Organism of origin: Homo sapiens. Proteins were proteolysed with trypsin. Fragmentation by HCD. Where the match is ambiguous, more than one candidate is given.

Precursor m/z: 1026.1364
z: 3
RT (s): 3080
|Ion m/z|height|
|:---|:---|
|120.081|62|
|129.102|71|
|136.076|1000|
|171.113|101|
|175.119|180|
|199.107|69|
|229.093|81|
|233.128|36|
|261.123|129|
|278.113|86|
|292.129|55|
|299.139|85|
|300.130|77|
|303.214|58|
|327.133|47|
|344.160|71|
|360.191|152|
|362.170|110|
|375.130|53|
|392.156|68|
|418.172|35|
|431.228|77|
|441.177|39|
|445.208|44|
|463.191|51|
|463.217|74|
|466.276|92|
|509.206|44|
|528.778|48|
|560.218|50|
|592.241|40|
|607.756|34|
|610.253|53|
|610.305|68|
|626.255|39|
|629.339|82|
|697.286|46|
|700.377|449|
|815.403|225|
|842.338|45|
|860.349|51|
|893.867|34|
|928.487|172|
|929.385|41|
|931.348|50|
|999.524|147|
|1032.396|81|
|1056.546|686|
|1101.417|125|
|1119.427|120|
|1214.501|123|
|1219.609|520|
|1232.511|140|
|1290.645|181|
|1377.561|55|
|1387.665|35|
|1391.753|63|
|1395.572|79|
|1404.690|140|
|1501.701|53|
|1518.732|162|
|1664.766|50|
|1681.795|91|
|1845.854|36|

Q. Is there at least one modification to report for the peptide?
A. Yes, it bears oxidation on M5.

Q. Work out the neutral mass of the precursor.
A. It is 3075.387 Da, since (m/z − 1.00728) × 3 gives that value.

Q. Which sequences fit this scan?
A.
  TPYTM(ox)SYGDSLYYNNAYGALDAYYKR, 85%
  PTYTM(ox)SYGDSLYYNNAYGALDAYYKR, 10%
These differ by one swap of neighbours.

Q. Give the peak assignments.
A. 136.08 = Imm-Y; 171.11 = a2; 175.12 = y1; 199.11 = b2; 229.09 = int. NN; 233.13 = int. PY-CO; 261.12 = int. PY; 278.11 = int. YN; 292.13 = int. AYG; 299.14 = int. YY-CO; 300.13 = int. NNA; 303.21 = y2; 327.13 = int. YY; 344.16 = b3-H2O; 362.17 = b3; 392.16 = int. YNN; 441.18 = int. YYN; 445.21 = b4-H2O; 463.19 = int. YNNA; 463.22 = b4; 466.28 = y3; 509.21 = int. PYTM(ox); 528.78 = y9++; 592.24 = b5-H2O; 610.25 = b5; 610.31 = y10++; 629.34 = y4; 697.29 = b6; 700.38 = y5; 815.40 = y6; 842.34 = b7-H2O; 860.35 = b7; 928.49 = y7; 999.52 = y8; 1032.40 = b9; 1056.55 = y9; 1101.42 = b10-H2O; 1119.43 = b10; 1214.50 = b11-H2O; 1219.61 = y10; 1232.51 = b11; 1290.65 = y11; 1377.56 = b12-H2O; 1387.67 = y12-NH3; 1395.57 = b12; 1404.69 = y12; 1501.70 = y13-NH3; 1518.73 = y13; 1664.77 = y14-NH3; 1681.80 = y14

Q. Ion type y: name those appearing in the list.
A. y1, y2, y3, y4, y5, y6, y7, y8, y9, y10, y11, y12, y13 and y14.